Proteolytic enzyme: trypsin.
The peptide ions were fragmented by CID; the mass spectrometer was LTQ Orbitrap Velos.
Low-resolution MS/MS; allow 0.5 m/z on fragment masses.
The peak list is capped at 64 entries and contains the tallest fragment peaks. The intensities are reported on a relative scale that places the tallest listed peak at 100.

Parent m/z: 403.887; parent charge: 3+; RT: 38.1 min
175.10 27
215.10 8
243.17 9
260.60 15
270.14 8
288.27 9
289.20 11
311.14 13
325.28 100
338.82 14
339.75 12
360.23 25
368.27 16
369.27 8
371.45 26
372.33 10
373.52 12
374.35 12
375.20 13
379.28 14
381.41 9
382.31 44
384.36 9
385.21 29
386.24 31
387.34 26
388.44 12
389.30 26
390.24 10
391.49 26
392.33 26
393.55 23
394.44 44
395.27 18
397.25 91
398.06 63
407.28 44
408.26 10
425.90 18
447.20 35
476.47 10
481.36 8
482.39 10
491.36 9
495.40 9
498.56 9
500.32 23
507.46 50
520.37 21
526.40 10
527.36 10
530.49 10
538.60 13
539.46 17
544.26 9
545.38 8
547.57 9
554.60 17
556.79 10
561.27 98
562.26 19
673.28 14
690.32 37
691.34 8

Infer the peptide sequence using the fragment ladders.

From precursor m/z 403.887 and charge 3+, the neutral mass comes to 1208.639 Da.

y series, read from the C-terminus, beginning at water plus a proton (19.018):
y1 175.10: +156.08 = R
y2 289.20: +114.10 = N
y3 360.23: +71.03 = A
y4 447.20: +86.97 = S
y5 561.27: +114.07 = N
y6 690.32: +129.05 = E
MH+ minus the last y ion: 519.33 = a gap of unknown composition

b ions read from the N-terminal end; the starting point is a proton (1.007):
b2 270.14: +269.13 = perhaps L/I + R (order unknown)
b3 407.28: +137.14 = H
b4 520.37: +113.09 = L/I

These singly charged ions give only part of the sequence: [269.13 Da]HLENSANR. L = Leu or Ile.

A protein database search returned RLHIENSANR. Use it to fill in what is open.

269.13: RL, 269.185 by calculation
The peptide's calculated mass is 1208.637 Da.

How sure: very high, 99%
Matched peaks: 175.10 (y1), 215.10 (y4-H2O++), 270.14 (b2), 289.20 (y2), 325.28 (b5++), 360.23 (y3), 379.28 (a3), 382.31 (b6++), 407.28 (b3), 408.26 (b3 iso1), 425.90 (b7++), 447.20 (y4), 520.37 (b4), 561.27 (y5), 562.26 (y5 iso1), 690.32 (y6), 691.34 (y6 iso1)